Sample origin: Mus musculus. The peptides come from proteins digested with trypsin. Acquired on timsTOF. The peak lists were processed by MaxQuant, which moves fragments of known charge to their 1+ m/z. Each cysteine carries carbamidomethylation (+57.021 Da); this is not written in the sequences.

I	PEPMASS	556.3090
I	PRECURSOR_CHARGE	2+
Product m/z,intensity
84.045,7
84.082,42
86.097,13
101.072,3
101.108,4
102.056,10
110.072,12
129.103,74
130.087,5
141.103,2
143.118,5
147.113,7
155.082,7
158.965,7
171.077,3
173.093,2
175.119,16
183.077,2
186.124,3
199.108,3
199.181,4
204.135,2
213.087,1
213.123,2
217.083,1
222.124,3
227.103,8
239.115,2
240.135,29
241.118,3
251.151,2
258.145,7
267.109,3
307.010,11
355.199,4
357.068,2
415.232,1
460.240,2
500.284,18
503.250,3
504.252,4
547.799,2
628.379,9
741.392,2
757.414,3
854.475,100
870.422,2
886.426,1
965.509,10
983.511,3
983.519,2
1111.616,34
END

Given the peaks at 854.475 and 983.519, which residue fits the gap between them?
It works out to 129.044, which fits glutamate (E) (residue mass 129.043).

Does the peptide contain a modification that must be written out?
No modification to report.

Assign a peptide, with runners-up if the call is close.
  KEPEKPIDR (confidence 99%)

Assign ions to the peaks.
175.119: y(1)+, 500.284: y(4)+, 628.379: y(5)+, 854.475: y(7)+, 983.519: y(8)+, 258.145: b(2)+, 355.199: b(3)+, 965.509: y(8)-H2O+, 240.135: b(2)-H2O+, 241.118: b(2)-NH3+, 101.108: a(1)+, 547.799: prec-NH3++, 1111.616: prec+, 199.108: internal-EP-CO, 227.103: internal-EP, 84.045: imm. E-H2O, 84.082: imm. K-NH3, 86.097: imm. L/I, 102.056: imm. E

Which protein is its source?
Histone deacetylase complex subunit SAP18 (Sap18, O55128), residues 14 to 22 (other genes whose proteins hold it: 1).